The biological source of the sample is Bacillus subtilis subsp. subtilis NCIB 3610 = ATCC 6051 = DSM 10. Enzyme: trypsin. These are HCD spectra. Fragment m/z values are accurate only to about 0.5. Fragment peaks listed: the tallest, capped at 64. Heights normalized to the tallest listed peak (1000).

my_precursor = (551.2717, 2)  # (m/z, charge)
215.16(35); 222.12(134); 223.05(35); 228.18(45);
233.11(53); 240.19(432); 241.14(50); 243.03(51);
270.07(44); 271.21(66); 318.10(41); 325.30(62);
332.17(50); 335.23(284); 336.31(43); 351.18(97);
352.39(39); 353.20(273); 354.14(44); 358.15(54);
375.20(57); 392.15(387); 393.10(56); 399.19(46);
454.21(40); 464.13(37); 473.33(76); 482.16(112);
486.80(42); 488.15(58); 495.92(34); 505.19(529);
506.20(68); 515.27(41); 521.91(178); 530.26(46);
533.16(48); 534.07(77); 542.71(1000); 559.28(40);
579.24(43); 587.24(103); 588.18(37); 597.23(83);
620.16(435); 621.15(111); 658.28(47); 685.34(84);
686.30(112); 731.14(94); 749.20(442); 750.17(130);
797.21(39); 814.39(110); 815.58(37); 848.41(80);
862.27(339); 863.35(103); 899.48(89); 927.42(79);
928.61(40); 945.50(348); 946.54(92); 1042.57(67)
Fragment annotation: 222.12 -> b2-H2O+, 240.19 -> b2+, 318.10 -> y2-NH3+, 325.30 -> a3+, 335.23 -> y2+ or b3-H2O+, 353.20 -> b3+, 354.14 -> b3+ iso1, 392.15 -> y3+, 393.10 -> y3+ iso1, 454.21 -> a4+, 482.16 -> b4+, 488.15 -> y4-NH3+, 505.19 -> y4+, 506.20 -> y4+ iso1, 579.24 -> b5-H2O+, 597.23 -> b5+, 620.16 -> y5+, 621.15 -> y5+ iso1, 731.14 -> y6-H2O+, 749.20 -> y6+, 750.17 -> y6+ iso1, 862.27 -> y7+, 863.35 -> y7+ iso1, 927.42 -> b8+, 928.61 -> b8+ iso1
Best match: (pyro)-QKLEDLGC(cam)R
Est. probability: 99%
Close rivals: -
Modified residues: cyclisation to pyroglutamate on the N-terminus and carbamidomethylation on C8 | Molecular formula: C45H76N14O16S | Theoretical neutral mass: 1100.5284 Da | Precursor mass error: +0.4 ppm | Explained intensity: 55% | Cleavages seen: 6 of 8 | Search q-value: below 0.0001 | Neutral mass: 1100.529 Da | Order not fixed by the main ion series: Q1-K2, G7-C8